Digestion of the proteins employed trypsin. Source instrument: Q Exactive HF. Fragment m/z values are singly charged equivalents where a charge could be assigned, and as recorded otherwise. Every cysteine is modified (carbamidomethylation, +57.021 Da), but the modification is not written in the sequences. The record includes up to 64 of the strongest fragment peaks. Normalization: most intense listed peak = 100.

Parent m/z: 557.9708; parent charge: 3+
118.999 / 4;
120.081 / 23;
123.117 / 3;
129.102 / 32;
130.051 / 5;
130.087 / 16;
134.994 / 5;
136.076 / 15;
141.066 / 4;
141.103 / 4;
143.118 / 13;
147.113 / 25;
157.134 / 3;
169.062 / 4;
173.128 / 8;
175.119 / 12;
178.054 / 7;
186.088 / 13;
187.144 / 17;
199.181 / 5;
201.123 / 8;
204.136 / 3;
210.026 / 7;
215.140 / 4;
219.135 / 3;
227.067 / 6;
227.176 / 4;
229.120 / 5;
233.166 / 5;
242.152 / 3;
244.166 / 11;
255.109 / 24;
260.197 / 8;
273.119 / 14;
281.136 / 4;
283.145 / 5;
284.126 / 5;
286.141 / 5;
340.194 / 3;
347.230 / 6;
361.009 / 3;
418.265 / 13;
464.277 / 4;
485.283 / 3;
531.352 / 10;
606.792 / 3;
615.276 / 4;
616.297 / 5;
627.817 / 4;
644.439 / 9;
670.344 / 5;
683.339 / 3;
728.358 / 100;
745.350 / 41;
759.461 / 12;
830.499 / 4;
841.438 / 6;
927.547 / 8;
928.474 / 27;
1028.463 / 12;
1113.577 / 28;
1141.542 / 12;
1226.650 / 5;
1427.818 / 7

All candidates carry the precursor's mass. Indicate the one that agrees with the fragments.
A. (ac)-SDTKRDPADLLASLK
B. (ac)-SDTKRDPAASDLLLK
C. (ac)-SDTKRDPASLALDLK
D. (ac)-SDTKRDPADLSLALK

(ac)-SDTKRDPADLLASLK, listed as A. Matched b and y fragment ions: 16 for A, 10 for B, 9 for C and 13 for D.

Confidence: 99%
Peaks accounted for: 147.113: y1, 260.197: y2, 347.230: y3, 418.265: y4, 531.352: y5, 644.439: y6, 759.461: y7, 830.499: y8, 927.547: y9, 464.277: y9++, 1427.818: y13, 130.051: b1, 745.350: b6, 1028.463: b9, 1141.542: b10, 627.817: b11++, 129.102: y1-H2O, 130.087: y1-NH3, 201.123: y4-NH3++, 227.067: b2-H2O, 284.126: DPA internal